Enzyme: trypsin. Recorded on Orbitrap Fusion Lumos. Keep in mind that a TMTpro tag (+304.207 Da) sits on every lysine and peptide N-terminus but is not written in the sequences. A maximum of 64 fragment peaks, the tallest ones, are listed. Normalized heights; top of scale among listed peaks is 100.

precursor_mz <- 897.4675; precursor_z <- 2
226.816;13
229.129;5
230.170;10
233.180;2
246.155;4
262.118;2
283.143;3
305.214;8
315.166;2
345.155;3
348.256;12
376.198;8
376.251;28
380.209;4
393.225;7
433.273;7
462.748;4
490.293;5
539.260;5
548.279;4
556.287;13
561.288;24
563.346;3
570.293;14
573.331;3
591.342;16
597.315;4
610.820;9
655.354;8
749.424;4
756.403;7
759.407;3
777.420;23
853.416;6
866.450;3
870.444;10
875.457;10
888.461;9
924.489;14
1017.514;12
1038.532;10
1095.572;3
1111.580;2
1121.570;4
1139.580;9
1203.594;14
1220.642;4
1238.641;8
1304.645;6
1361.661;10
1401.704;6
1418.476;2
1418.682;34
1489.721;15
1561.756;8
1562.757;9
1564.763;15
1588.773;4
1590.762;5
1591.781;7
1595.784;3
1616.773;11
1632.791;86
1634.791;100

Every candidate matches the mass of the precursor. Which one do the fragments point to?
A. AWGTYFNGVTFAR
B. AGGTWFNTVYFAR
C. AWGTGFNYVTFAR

The answer is B. b and y ions matched: 5 for A, 21 for B and 11 for C.

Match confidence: confident, 99%
Ion assignments: 229.13: y2-NH3 | 246.16: y2 | 262.12: internal FN | 305.21: cleaved tag | 315.17: internal NTV | 345.16: internal GTW | 348.26: a1 | 376.20: y3-NH3 | 376.25: b1 | 393.23: y3 | 433.27: b2 | 490.29: b3 | 539.26: y4-NH3 | 556.29: y4 | 563.35: a4 | 573.33: b4-H2O | 591.34: b4 | 655.35: y5 | 749.42: a5 | 756.40: y6 | 759.41: b5-H2O | 777.42: b5 | 853.42: y7-NH3 | 870.44: y7 | 888.46: parent-H2O^2+ | 924.49: b6 | 1017.51: y8 | 1038.53: b7 | 1111.58: a8 | 1121.57: b8-H2O | 1139.58: b8 | 1203.59: y9 | 1220.64: b9-H2O | 1238.64: b9 | 1304.65: y10 | 1361.66: y11 | 1401.70: b10 | 1418.68: y12